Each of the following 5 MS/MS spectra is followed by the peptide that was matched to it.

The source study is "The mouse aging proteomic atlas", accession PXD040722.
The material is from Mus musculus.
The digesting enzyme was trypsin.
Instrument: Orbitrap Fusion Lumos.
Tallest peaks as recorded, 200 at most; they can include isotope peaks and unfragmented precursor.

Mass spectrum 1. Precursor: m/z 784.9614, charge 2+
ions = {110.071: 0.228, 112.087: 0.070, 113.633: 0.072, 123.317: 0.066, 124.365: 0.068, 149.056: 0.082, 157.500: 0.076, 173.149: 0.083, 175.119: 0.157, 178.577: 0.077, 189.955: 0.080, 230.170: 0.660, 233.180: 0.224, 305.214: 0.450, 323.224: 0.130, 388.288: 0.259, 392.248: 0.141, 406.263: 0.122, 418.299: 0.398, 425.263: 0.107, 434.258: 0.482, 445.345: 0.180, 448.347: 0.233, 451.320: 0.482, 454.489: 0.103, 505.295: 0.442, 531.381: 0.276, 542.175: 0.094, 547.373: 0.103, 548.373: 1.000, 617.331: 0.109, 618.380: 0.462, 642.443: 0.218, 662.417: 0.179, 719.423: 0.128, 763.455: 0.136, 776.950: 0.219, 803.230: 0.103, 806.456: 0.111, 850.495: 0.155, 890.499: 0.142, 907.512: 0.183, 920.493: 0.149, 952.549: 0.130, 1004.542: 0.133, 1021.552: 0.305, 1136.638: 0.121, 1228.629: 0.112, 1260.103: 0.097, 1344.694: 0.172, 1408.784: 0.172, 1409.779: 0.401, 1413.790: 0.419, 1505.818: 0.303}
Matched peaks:
451.320  y1
548.373  y2
662.417  y3
850.495  y5
434.258  b1
505.295  b2
618.380  b3
719.423  b4
806.456  b5
907.512  b6
1021.552  b7
406.263  a1
305.214  intact tag
Matches:
#1 [TMTpro]-EALTSTNPK[TMTpro]	99%
Residues the ladder does not order: none

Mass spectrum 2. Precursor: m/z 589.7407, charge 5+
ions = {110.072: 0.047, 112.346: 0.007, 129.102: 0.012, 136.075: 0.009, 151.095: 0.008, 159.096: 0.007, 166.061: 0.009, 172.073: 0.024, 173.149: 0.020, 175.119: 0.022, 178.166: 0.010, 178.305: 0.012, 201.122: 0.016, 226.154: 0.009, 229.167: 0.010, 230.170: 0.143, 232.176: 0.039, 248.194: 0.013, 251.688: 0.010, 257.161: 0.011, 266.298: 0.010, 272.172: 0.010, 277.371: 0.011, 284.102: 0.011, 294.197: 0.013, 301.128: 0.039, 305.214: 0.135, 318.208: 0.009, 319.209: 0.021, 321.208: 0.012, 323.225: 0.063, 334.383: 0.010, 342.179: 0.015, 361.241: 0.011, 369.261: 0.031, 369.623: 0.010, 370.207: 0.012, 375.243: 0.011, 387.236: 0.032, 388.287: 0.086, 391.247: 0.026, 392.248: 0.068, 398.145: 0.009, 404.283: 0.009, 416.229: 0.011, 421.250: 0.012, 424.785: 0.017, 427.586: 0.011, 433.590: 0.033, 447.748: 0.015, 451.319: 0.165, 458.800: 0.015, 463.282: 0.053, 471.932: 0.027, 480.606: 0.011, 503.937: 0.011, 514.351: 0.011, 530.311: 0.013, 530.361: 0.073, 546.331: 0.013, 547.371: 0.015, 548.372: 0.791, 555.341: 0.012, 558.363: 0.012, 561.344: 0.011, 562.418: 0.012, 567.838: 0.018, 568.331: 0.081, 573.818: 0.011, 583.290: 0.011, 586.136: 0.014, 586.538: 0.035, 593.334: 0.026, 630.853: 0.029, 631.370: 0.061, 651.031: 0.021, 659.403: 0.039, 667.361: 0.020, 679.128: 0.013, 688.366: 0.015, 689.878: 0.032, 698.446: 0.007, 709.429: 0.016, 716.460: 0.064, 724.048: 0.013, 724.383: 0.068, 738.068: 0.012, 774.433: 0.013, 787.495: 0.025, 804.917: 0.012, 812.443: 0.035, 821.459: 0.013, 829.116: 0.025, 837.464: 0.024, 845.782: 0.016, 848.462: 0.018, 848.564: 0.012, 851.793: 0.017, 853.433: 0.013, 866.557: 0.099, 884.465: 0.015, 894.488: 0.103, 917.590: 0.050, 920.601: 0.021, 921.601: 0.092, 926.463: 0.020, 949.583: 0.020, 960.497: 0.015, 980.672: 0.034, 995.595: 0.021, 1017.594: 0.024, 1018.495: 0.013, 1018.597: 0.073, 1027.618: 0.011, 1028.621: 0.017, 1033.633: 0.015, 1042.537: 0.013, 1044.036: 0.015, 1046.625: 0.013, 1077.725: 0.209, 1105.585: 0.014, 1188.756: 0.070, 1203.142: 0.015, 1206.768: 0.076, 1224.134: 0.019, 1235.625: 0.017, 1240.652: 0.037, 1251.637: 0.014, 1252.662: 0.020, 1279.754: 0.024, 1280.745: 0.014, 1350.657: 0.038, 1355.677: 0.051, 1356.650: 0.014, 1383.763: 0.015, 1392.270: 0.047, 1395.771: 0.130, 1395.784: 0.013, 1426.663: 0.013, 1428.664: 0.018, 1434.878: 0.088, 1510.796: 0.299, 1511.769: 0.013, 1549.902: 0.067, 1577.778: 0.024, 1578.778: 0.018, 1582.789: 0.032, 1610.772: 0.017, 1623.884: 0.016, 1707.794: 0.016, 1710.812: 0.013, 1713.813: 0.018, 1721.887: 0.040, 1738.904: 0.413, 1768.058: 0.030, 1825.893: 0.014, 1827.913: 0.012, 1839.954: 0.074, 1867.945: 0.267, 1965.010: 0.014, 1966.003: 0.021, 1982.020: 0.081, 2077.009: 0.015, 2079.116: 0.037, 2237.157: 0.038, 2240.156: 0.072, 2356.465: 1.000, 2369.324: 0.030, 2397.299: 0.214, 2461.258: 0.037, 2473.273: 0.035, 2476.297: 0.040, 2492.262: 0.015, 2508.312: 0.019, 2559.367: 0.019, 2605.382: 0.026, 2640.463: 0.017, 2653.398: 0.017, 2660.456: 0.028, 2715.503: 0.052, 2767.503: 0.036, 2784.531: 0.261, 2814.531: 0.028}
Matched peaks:
451.319  y1
548.372  y2
980.672  y3
1077.725  y4
1206.768  y5
1434.878  y7
1549.902  y8
2079.116  y12
369.261  b1^2
866.557  b2
995.595  b3
427.586  b5^3
1395.771  b6
1510.796  b7
1623.884  b8
812.443  b8^2
1738.904  b9
1867.945  b10
1965.010  b11
2397.299  b12
530.361  y2-18
1188.756  y5-18
709.429  y7-17^2
567.838  b4-17^2
689.878  b6-17^2
1721.887  b9-17
1839.954  a10
586.136  precursor-18^5
659.403  internal EPK[TMTpro]
774.433  internal DEPK[TMTpro]
305.214  intact tag
1966.003  b11+i
Matches:
#1 [TMTpro]-K[TMTpro]EEREDDIDEPK[TMTpro]PK[TMTpro]	99%
Residues the ladder does not order: R4-E5

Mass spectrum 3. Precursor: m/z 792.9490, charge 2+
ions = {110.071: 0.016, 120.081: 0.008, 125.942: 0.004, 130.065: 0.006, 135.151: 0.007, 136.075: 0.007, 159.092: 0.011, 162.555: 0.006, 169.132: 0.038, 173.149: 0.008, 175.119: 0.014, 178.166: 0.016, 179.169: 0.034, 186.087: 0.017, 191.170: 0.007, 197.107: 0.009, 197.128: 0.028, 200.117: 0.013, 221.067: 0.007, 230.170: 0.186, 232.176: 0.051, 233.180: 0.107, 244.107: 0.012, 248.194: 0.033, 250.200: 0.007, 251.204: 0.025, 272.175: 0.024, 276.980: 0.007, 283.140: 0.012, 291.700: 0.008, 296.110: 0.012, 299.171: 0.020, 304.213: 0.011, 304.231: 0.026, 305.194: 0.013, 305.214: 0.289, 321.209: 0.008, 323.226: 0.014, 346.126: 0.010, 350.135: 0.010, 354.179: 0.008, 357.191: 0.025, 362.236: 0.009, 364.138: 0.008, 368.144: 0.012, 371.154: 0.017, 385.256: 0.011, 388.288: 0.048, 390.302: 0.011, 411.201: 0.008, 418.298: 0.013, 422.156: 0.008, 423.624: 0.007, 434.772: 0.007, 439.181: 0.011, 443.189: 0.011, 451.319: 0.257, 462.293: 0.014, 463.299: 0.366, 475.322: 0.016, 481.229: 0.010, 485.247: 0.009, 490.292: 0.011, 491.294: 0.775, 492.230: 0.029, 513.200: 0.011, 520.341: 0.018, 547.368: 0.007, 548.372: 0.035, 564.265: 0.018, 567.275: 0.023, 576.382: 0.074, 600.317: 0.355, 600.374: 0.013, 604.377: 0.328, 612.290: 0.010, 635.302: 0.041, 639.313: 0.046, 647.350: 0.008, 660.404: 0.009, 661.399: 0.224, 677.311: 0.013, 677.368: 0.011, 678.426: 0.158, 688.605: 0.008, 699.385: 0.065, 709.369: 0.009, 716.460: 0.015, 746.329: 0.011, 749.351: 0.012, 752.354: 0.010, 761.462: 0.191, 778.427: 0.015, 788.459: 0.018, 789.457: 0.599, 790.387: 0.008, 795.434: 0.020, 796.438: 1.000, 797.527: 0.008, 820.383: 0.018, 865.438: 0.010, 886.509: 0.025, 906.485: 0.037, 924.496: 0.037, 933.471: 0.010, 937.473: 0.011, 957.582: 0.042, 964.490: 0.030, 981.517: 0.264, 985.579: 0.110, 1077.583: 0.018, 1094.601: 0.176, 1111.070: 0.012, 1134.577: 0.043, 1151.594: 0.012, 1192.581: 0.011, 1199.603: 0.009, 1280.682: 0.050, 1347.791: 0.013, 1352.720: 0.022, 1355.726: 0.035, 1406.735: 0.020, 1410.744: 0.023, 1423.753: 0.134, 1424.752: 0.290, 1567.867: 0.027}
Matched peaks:
451.319  y1
600.317  y2
699.385  y3
796.438  y4
924.496  y5
981.517  y6
1094.601  y7
491.294  b1
604.377  b2
661.399  b3
789.457  b4
886.509  b5
985.579  b6
1134.577  b7
778.427  y4-18
964.490  y6-17
1077.583  y7-17
463.299  a1
576.382  a2
761.462  a4
957.582  a6
169.132  internal PV-28
186.087  internal GQ
197.128  internal PV
283.140  internal GQP
299.171  internal IGQ
346.126  internal PVC[+45.9877]
159.092  imm. W
305.214  intact tag
135.151  reporter ion
Matches:
#1 [+304.2071]-WIGQPVC[+45.9877]K[+304.2071]	90%

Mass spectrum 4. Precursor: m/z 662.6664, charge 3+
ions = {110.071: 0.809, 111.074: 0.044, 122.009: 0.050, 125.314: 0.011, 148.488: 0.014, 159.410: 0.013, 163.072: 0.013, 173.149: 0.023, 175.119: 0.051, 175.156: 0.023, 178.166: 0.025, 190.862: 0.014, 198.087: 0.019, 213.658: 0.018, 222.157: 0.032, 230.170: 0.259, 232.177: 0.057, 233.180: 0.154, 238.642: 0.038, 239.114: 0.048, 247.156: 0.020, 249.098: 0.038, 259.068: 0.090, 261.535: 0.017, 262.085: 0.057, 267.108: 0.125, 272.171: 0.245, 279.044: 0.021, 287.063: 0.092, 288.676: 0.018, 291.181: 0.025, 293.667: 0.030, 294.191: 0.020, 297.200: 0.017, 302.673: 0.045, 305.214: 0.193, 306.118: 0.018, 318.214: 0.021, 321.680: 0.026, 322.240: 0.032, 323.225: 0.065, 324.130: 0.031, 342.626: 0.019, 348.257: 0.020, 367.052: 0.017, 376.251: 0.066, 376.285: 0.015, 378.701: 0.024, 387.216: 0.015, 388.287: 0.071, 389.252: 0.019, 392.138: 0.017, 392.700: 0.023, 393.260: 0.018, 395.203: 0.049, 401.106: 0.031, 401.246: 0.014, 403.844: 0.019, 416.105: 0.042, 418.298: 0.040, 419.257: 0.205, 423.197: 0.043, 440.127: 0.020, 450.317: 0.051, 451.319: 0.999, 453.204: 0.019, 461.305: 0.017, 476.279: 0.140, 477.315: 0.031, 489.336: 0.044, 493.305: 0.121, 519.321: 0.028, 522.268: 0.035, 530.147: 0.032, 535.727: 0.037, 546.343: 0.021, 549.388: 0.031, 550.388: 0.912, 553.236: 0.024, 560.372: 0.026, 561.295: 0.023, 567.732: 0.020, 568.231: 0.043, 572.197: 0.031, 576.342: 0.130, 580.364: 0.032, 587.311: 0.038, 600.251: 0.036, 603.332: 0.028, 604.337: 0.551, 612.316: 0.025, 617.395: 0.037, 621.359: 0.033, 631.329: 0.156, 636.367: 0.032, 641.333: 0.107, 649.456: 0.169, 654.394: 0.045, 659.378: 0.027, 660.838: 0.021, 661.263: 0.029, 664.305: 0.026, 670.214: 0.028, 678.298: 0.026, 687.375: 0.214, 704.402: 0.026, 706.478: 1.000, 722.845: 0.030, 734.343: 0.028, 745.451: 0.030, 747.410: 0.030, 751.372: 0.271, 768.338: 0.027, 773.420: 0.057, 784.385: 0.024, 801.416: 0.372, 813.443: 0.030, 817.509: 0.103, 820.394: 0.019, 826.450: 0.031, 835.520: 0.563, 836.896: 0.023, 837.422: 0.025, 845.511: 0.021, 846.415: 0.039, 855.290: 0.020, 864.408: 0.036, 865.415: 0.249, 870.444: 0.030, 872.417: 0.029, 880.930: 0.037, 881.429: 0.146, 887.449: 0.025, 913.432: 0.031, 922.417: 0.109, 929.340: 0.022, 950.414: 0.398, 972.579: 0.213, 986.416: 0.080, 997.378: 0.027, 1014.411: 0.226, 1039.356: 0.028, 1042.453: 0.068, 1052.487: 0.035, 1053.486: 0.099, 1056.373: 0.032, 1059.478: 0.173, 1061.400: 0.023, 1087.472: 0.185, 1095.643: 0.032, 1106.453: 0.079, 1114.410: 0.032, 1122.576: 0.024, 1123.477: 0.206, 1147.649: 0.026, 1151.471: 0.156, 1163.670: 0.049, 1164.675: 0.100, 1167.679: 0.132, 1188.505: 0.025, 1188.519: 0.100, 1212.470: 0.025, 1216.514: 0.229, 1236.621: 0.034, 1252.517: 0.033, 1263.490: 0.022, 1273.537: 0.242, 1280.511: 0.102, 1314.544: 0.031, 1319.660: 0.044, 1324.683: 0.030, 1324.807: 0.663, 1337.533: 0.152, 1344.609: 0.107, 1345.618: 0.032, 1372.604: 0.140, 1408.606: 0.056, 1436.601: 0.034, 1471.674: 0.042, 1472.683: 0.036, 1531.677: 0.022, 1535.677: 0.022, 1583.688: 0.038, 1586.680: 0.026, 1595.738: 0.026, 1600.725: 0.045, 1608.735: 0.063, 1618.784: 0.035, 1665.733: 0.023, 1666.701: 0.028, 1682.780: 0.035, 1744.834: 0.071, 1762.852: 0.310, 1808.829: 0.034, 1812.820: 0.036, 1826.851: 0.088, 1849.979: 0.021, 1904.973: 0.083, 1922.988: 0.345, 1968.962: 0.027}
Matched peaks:
451.319  y1
550.388  y2
649.456  y3
706.478  y4
835.520  y5
972.579  y6
561.295  y7^2
419.257  b1
476.279  b2
604.337  b3
751.372  b4
865.415  b5
1014.411  b6
1151.471  b7
1280.511  b8
1337.533  b9
1436.601  b10
1535.677  b11
768.338  b11^2
817.509  y5-18
587.311  b3-17
687.375  b4-64
734.343  b4-17
801.416  b5-64
950.414  b6-64
997.378  b6-17
1087.472  b7-64
1216.514  b8-64
1263.490  b8-17
1273.537  b9-64
1372.604  b10-64
1471.674  b11-64
576.342  a3
837.422  a5
986.416  a6
1123.477  a7
1252.517  a8
1408.606  a10
641.333  precursor-64^3
239.114  internal HE-28
249.098  internal HE-18
259.068  internal C[+45.9877]H-28
262.085  internal M[+15.9949]N
267.108  internal HE
287.063  internal C[+45.9877]H
306.118  internal HEG-18
324.130  internal HEG
401.106  internal NC[+45.9877]H
416.105  internal C[+45.9877]HE
423.197  internal HEGV
530.147  internal NC[+45.9877]HE
110.071  imm. H
305.214  intact tag
111.074  imm. H+i
1472.683  b11-64+i
Matches:
#1 [+304.2071]-NGQM[+15.9949]NC[+45.9877]HEGVVK[+304.2071]	90%

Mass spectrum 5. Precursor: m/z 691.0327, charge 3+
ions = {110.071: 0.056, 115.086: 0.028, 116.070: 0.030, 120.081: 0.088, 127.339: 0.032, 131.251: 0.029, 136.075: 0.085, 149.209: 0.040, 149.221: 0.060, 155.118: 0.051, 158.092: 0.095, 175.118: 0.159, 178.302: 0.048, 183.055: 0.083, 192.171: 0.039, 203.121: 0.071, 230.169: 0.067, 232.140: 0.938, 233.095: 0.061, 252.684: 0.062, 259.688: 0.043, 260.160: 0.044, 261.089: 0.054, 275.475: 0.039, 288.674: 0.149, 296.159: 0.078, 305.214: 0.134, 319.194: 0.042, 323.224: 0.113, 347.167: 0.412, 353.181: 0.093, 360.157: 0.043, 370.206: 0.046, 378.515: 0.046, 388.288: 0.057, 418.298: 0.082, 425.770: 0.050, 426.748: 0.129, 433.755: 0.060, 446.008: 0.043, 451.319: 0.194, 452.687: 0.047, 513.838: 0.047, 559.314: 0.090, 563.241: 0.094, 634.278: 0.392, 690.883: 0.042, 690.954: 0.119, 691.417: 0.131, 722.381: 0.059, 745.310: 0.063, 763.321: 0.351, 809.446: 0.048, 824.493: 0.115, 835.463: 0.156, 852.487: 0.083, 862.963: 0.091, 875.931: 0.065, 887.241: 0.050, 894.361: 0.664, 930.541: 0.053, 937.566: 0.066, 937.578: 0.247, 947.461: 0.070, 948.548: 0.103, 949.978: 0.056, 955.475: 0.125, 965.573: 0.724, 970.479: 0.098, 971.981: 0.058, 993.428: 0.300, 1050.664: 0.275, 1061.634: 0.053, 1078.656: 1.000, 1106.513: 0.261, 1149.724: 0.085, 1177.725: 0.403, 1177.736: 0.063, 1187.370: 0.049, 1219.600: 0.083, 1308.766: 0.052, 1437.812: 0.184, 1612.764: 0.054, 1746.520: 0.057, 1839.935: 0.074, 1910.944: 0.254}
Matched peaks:
175.118  y1
232.140  y2
347.167  y3
563.241  y5
634.278  y6
763.321  y7
894.361  y8
993.428  y9
1106.513  y10
1219.600  y11
288.674  b2^2
370.206  b3^2
852.487  b4
426.748  b4^2
965.573  b5
1078.656  b6
1177.725  b7
1308.766  b8
1437.812  b9
862.963  b12^2
1839.935  b13
158.092  y1-17
745.310  y7-18
559.314  b2-17
722.381  b3-17
835.463  b4-17
948.548  b5-17
1061.634  b6-17
824.493  a4
937.578  a5
1050.664  a6
1149.724  a7
233.095  internal ME-28
261.089  internal ME
360.157  internal VME
136.075  imm. Y
305.214  intact tag
Matches:
#1 [TMTpro]-RDYLLLVMEATDDGR	99%
Residues the ladder does not order: R1-D2, T11-D12